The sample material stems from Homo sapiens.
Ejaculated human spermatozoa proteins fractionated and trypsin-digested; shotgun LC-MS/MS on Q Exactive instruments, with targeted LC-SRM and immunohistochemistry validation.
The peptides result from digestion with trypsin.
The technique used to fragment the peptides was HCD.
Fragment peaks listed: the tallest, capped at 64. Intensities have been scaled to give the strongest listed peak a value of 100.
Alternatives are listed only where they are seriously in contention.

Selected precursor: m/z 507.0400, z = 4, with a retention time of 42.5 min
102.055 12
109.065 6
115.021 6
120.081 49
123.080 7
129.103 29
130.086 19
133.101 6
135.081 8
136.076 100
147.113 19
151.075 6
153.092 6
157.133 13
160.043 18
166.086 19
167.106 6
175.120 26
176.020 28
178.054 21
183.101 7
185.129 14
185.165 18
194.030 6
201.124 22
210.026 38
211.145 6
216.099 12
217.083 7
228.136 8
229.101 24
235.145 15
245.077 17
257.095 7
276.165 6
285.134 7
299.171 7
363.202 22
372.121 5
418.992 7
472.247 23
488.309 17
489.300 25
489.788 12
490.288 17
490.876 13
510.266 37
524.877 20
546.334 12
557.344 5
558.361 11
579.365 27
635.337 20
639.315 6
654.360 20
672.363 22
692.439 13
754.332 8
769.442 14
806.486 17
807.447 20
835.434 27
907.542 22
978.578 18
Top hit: TVRDISYVLATNIYLRK [probable]
Mods: none
Chemical formula: C92H153N25O26
Calculated mass: 2024.1419 Da
Marked peaks:
129.103	y1-H2O
130.086	y1-NH3
136.076	imm Y
147.113	y1
201.124	b2
472.247	b4
489.788	y8(2+)
546.334	y9(2+)
579.365	y4
654.360	b6-H2O
672.363	b6
692.439	y5
806.486	y6
835.434	b7
907.542	y7
978.578	y8